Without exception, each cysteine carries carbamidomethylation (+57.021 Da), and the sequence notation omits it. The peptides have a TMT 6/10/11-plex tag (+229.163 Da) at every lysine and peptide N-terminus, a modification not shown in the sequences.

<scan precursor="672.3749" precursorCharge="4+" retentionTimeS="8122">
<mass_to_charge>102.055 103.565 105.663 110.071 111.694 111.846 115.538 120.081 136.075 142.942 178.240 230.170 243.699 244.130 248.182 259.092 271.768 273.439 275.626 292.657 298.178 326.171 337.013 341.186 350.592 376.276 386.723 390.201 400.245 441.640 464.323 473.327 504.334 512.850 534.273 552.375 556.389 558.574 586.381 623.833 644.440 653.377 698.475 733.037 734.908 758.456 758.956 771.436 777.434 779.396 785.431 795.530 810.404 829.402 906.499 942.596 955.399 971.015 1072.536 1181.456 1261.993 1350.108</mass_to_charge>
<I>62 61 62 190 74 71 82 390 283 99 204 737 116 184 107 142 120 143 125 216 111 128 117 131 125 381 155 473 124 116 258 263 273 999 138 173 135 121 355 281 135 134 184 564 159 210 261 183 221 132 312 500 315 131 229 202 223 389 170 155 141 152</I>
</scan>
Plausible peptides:
#1 VVFEDKEYTIEEIEAGK	very likely
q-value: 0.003
Source protein: C2 domain-containing protein (DYSF, A0ABI7XT33)
Protein positions: 1762-1778
Order taken from the database: V1-E7, I10-E11, I13-E14, A15-G16
Fragment annotation: [(102.055, "immonium E"), (120.081, "immonium F"), (136.075, "immonium Y"), (230.170, "whole tag"), (376.276, "y(1)"), (504.334, "y(3)"), (653.377, "b(7)^2"), (734.908, "b(8)^2"), (785.431, "b(9)^2"), (906.499, "b(11)^2"), (971.015, "b(12)^2")]

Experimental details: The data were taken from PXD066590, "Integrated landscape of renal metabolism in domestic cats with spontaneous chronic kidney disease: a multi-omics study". Sample from Felis catus. Conditions of this sample: material: kidney medulla. Peptides were generated by digestion with trypsin. Instrument of acquisition: Orbitrap Fusion Lumos.